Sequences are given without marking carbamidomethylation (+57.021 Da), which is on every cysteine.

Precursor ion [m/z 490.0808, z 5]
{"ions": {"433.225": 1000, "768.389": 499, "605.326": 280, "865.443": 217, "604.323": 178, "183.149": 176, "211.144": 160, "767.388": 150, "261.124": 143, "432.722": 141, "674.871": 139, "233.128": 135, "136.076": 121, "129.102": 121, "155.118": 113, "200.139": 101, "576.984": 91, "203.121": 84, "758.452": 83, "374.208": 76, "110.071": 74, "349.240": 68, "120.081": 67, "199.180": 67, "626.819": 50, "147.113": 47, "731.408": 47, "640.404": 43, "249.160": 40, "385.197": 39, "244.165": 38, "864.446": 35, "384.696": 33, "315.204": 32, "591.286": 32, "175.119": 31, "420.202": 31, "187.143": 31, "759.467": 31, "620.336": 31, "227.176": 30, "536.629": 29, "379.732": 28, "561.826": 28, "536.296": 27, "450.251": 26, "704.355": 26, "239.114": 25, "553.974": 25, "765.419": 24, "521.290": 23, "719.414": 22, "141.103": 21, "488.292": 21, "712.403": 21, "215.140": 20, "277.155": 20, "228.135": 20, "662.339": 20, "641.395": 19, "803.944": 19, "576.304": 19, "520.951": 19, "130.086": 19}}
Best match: NISKNTTIIIPEHNIPAFKPAK (0.90)
Formula: C112H184N30O31 | Intensity explained: 15% | Bond coverage: 7 of 21 | Measured neutral mass: 2445.368 Da | Order not fixed by the main ion series: N1-I2, S3-I10, P11-E12, N14-I15, P16-K19, P20-A21
Peak identities:
674.87 → y12²⁺
129.10 → y1-H2O
200.14 → a2
758.45 → y7
110.07 → imm H
120.08 → imm F
147.11 → y1
731.41 → b13²⁺
315.20 → y3
379.73 → y7²⁺
561.83 → y10²⁺
450.25 → y12³⁺
228.14 → b2
130.09 → y1-NH3
Probably co-isolated: LPYLANMR (2+, m/z 489.27): y1 175.12, b2 211.14, b3 374.21, y3 420.20, y5 604.32, y6 767.39, y7 864.45

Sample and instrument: For digestion, trypsin was used. Acquired on Orbitrap Exploris 480 with HCD.